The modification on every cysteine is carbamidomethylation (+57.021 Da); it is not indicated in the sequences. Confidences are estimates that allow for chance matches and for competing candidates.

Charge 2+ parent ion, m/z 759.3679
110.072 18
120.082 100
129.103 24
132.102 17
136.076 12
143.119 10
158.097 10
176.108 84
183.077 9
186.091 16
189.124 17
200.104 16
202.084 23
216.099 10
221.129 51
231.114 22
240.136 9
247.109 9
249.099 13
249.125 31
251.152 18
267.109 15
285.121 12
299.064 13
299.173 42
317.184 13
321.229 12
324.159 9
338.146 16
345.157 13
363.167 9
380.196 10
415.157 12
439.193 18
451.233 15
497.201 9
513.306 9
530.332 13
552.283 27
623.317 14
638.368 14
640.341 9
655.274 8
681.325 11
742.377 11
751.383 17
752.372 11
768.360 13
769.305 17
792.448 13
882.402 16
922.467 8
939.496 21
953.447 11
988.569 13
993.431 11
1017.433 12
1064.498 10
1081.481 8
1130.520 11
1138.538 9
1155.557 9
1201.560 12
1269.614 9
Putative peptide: FTNSETAEHIAQGL
Match probability: 0.99
Calculated monoisotopic mass: 1516.7158 Da; Precursor error: +3.6 ppm; Residues the ladder does not order: F1-T2, S4-E5, T6-E8
Peaks accounted for:
110.072 18 imm H
120.082 100 imm F
129.103 24 unknown
132.102 17 y_1
136.076 12 unknown
143.119 10 unknown
158.097 10 unknown
176.108 84 unknown
183.077 9 unknown
186.091 16 unknown
189.124 17 y_2
200.104 16 unknown
202.084 23 unknown
216.099 10 unknown
221.129 51 a_2
231.114 22 b_2-H2O
240.136 9 unknown
247.109 9 unknown
249.099 13 unknown
249.125 31 b_2
251.152 18 unknown
267.109 15 unknown
285.121 12 unknown
299.064 13 unknown
299.173 42 y_3-H2O
317.184 13 y_3
321.229 12 unknown
324.159 9 unknown
338.146 16 int(AEH)
345.157 13 b_3-H2O
363.167 9 b_3
380.196 10 int(EHI)
415.157 12 unknown
439.193 18 int(TAEH)
451.233 15 int(AEHI)
497.201 9 unknown
513.306 9 unknown
530.332 13 unknown
552.283 27 unknown
623.317 14 unknown
638.368 14 y_6
640.341 9 unknown
655.274 8 unknown
681.325 11 unknown
742.377 11 unknown
751.383 17 unknown
752.372 11 unknown
768.360 13 unknown
769.305 17 unknown
792.448 13 unknown
882.402 16 unknown
922.467 8 y_9-NH3
939.496 21 y_9
953.447 11 unknown
988.569 13 unknown
993.431 11 unknown
1017.433 12 b_9
1064.498 10 unknown
1081.481 8 unknown
1130.520 11 b_10
1138.538 9 y_11-NH3
1155.557 9 y_11
1201.560 12 b_11
1269.614 9 y_12

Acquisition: The origin of the sample is Homo sapiens. Fragmentation: HCD.